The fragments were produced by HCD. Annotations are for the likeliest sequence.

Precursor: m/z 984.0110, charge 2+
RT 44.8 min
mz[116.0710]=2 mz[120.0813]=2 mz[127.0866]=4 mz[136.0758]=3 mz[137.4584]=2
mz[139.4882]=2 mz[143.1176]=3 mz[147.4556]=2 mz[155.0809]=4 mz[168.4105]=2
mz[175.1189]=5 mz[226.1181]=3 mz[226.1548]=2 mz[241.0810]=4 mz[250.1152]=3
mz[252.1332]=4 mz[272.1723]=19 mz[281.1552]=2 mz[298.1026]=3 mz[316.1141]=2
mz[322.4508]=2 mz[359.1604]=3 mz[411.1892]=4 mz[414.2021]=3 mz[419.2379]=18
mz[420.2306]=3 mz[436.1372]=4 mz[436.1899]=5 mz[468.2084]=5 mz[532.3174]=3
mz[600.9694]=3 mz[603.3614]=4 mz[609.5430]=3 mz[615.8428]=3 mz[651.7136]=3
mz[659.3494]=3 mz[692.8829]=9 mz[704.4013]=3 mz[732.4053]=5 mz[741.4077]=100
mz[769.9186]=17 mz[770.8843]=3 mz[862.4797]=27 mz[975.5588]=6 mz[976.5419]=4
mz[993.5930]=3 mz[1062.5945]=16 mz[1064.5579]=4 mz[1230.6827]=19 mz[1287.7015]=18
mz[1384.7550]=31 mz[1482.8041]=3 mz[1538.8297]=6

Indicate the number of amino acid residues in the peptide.
Number of residues: 20.

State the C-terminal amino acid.
R, arginine.

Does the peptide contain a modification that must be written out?
Modifications to report: none.

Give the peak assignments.
120.0813 F immonium, 127.0866 internal GP-28, 155.0809 internal GP, 175.1189 y1, 226.1181 internal GPA, 241.0810 b2-18, 252.1332 internal GPP, 272.1723 y2, 298.1026 b3-18, 316.1141 b3, 411.1892 b4-18, 419.2379 y3, 468.2084 b5-18, 532.3174 y4, 603.3614 y5, 615.8428 y12(2+), 692.8829 y14(2+), 704.4013 y6, 732.4053 y15-18(2+), 741.4077 y15(2+), 769.9186 y16(2+), 862.4797 y8, 975.5588 y9, 1062.5945 y10, 1230.6827 y12, 1287.7015 y13, 1384.7550 y14, 1538.8297 y16

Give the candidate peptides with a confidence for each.
EEGLGPPGPASLGTTALFPR, 99%

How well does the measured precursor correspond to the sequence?
The theoretical value, m/z 984.0153, yields a relative error of -4.3 ppm.

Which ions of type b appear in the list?
b3.